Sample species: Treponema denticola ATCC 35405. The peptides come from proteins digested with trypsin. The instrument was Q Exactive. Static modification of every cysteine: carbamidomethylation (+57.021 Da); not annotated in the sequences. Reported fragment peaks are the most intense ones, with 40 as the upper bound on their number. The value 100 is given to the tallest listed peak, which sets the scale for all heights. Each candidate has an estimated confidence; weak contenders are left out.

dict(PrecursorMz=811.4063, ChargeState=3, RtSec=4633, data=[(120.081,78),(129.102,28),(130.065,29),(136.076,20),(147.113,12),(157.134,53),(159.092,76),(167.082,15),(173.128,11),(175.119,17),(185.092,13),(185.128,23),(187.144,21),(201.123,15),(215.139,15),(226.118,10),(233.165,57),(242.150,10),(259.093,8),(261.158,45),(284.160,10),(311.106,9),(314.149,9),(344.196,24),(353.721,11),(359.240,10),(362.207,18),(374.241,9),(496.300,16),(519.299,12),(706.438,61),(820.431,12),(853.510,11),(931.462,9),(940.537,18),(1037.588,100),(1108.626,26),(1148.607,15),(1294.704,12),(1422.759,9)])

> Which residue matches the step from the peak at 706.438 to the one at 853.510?
A residue mass of 147.068, that of phenylalanine (F), matches the observed gap of 147.072.

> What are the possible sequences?
* ALGSEEIM[+15.9949]YGAWAPSFPLHLAR | very high

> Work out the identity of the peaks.
m/z 120.081: imm. F
m/z 136.076: imm. Y
m/z 157.134: a(2)
m/z 159.092: imm. W
m/z 167.082: PS-H2O internal
m/z 175.119: y(1)
m/z 185.092: PS internal
m/z 185.128: b(2)
m/z 242.150: b(3)
m/z 259.093: EE internal
m/z 311.106: M[+15.9949]Y internal
m/z 353.721: y(6)++
m/z 359.240: y(3)
m/z 496.300: y(4)
m/z 519.299: y(9)++
m/z 706.438: y(6)
m/z 853.510: y(7)
m/z 940.537: y(8)
m/z 1037.588: y(9)
m/z 1108.626: y(10)
m/z 1294.704: y(11)
m/z 1422.759: y(13)